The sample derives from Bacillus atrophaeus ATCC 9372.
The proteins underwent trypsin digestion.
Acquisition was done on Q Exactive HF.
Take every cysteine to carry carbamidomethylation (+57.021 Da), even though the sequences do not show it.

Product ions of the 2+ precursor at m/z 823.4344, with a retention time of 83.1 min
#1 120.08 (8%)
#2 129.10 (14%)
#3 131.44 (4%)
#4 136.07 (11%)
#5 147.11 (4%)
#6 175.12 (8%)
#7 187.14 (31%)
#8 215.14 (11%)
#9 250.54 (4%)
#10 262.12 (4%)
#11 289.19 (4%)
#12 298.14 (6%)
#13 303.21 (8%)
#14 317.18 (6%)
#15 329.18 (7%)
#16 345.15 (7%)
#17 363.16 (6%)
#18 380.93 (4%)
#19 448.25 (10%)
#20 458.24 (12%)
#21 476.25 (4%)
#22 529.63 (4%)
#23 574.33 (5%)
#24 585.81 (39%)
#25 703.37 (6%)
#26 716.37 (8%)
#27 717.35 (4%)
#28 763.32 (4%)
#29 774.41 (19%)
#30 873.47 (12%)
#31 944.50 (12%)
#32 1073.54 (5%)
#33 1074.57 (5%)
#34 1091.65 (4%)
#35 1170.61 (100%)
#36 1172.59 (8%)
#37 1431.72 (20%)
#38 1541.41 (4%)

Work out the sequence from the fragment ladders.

Precursor m/z = 823.4344, charge = 2+, neutral mass = 1644.854 Da.

y ions in order from the C-terminus, measured from water plus a proton (19.018):
y1 175.12: +156.10 = R
y2 303.21: +128.09 = K
y? 574.33: +271.12 = a gap that may be D + R (this step gives no order)
y? 703.37: +129.04 = E
y? 774.41: +71.04 = A
y? 873.47: +99.06 = V
y? 944.50: +71.03 = A
y? 1073.54: +129.04 = E
y? 1170.61: +97.07 = P
y? 1431.72: +261.11 = a gap that may be F + N (this step gives no order)
Step from the final y ion to the whole peptide (MH+): 214.14 = a gap that may be L/I + T (this step gives no order)

Beginning at a proton (1.007), read the b ions from the N-terminus:
b2 215.14: +214.13 = a gap that may be L/I + T (this step gives no order)
b? 329.18: +114.04 = perhaps N, or G + G
b? 476.25: +147.07 = F

Result: [214.13][114.04]FPEAVAE[271.12]KR, incomplete where a mass is shown.

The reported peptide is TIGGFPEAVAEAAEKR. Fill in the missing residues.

214.13 Da is TI, whose residues add up to 214.132.
114.04 Da is GG, whose residues add up to 114.043.
271.12 Da is AAE, whose residues add up to 271.117.
Its calculated mass is 1644.847 Da, and the precursor gives 1644.854.

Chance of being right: 0.99
Peak assignments: 175.12 -> y1, 303.21 -> y2, 574.33 -> y5, 703.37 -> y6, 774.41 -> y7, 873.47 -> y8, 944.50 -> y9, 1073.54 -> y10, 1170.61 -> y11, 585.81 -> y11^2, 1431.72 -> y14, 716.37 -> y14^2, 215.14 -> b2, 329.18 -> b4, 476.25 -> b5, 458.24 -> b5-H2O, 187.14 -> a2, 448.25 -> a5, 262.12 -> internal GGF, 298.14 -> internal PEA, 120.08 -> imm(F)